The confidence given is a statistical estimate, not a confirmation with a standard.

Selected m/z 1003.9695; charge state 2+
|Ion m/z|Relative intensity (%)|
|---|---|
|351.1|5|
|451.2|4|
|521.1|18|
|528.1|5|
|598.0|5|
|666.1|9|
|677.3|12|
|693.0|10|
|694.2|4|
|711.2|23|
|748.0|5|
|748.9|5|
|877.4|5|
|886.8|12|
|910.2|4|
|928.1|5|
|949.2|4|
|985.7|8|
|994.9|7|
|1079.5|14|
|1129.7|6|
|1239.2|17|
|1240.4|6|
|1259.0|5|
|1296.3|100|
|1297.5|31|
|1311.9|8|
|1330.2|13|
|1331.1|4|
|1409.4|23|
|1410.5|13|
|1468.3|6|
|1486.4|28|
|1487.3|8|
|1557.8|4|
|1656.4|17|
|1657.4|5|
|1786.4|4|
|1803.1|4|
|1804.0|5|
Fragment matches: 351.1 = y3, 451.2 = b4, 521.1 = y5, 598.0 = b5, 677.3 = y7, 693.0 = b6-H2O, 711.2 = b6, 877.4 = y9, 886.8 = y17++, 910.2 = b8-H2O, 928.1 = b8, 994.9 = p-H2O++, 1079.5 = y11, 1239.2 = y12, 1259.0 = b11, 1296.3 = y13, 1297.5 = y13 M+1, 1330.2 = b12, 1331.1 = b12 M+1, 1409.4 = y14, 1410.5 = y14 M+1, 1468.3 = b14-H2O, 1486.4 = b14, 1487.3 = b14 M+1, 1656.4 = b16, 1657.4 = b16 M+1
Putative peptide: YATDFIGC[+57.0215]SDEAGVGLFGK
Confidence: firm, 99%
Not ruled out: none
Modifications: carbamidomethylation on C8
Chemical formula: C89H131N21O30S
Matched intensity: 84%
Bond coverage: 11 of 18
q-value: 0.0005
Order not fixed by the main ion series: Y1-A2, T3-D4, S9-D10, G13-V14, G15-L16, F17-K19

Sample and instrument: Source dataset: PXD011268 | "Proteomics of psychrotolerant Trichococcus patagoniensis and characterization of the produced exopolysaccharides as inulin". The sample analysed here came from Trichococcus patagoniensis. Sample conditions: strain: DSM 18806T; material: cells; treatment: growth at 30 °C; extract: French press lysate, in-gel tryptic digest; fraction: gel slice b. Enzyme used for proteolysis: trypsin. Instrument: LTQ Orbitrap, CID. Fragments were measured at unit resolution, so match them within 0.5 m/z.